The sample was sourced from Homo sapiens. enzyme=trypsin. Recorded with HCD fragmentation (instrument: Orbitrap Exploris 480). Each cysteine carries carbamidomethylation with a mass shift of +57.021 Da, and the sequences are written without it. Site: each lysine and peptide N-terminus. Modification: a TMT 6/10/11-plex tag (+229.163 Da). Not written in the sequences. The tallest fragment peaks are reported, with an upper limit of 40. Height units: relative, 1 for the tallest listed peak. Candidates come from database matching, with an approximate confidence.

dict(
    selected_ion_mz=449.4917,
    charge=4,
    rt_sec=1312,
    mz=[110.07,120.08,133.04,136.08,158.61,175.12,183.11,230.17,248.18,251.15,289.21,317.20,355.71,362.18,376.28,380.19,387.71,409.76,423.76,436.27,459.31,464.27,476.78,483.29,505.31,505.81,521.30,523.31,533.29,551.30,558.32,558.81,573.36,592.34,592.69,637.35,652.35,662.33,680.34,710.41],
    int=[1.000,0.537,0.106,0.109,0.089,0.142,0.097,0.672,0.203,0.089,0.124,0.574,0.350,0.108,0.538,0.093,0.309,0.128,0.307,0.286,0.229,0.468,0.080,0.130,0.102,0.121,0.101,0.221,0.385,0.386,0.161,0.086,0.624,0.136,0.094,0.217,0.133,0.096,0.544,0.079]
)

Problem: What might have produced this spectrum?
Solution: SFSEVELHNM(ox)K
Certainty: very high, 99%
Lower-ranked matches: nothing close

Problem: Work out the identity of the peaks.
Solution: immonium H 110.07, immonium F 120.08, cleaved tag 230.17, LH internal 251.15, a1 289.21, b1 317.20, y4-CH4SO^2 355.71, ELH-H2O internal 362.18, y1 376.28, ELH internal 380.19, y4^2 387.71, a2 436.27, y2-CH4SO 459.31, b2 464.27, y2 523.31, b3-H2O 533.29, b3 551.30, y3-CH4SO 573.36, y3 637.35, a4 652.35, b4-H2O 662.33, b4 680.34, y4-CH4SO 710.41